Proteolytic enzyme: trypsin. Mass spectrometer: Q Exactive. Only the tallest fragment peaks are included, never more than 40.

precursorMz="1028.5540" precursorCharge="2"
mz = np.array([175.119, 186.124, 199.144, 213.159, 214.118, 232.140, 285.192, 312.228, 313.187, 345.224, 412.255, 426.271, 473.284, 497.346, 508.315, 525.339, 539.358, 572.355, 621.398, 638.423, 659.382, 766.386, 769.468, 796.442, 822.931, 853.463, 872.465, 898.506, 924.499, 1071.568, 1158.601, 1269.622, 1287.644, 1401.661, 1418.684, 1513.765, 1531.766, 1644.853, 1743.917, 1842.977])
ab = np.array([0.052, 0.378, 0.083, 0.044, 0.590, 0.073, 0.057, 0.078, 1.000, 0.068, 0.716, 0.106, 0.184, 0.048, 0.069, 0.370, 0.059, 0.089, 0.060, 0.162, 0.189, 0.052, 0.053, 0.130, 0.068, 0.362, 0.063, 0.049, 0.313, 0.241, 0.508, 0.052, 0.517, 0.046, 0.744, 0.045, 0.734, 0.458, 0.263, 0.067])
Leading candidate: NVVVILMESFAGHSVGALGR
P(correct): 99%
Mods: none
Precursor mass error: -0.0 ppm
Explained intensity: 98%
Bond coverage: 17 of 19
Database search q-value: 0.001
Precursor neutral mass: 2055.093 Da
Peak identities:
175.119  y1
186.124  a2
199.144  internal VV
213.159  internal VI
214.118  b2
232.140  y2
285.192  a3
312.228  internal VVI
313.187  b3
345.224  y3
412.255  b4
473.284  y5
497.346  a5
508.315  b5-NH3
525.339  b5
572.355  y6
621.398  b6-NH3
638.423  b6
659.382  y7
766.386  y15²⁺
769.468  b7
796.442  y8
822.931  y16²⁺
853.463  y9
872.465  y17²⁺
898.506  b8
924.499  y10
1071.568  y11
1158.601  y12
1269.622  y13-H2O
1287.644  y13
1401.661  y14-NH3
1418.684  y14
1513.765  y15-H2O
1531.766  y15
1644.853  y16
1743.917  y17
1842.977  y18